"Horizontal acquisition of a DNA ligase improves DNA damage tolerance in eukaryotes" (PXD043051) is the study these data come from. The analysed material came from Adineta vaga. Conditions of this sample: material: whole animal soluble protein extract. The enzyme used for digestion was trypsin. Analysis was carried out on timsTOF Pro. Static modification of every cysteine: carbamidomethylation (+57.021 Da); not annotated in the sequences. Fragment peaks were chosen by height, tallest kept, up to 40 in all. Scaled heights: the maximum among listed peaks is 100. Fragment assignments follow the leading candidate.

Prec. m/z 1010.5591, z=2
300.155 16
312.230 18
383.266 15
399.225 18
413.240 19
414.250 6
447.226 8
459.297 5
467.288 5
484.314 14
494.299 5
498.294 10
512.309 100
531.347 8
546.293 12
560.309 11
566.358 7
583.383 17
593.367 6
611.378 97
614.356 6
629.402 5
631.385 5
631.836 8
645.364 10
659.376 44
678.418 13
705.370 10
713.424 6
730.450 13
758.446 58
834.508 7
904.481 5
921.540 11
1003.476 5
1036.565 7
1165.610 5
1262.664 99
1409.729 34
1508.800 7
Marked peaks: no ion series assigned
Candidates, best first: unidentified
Observed mass: 2019.104 Da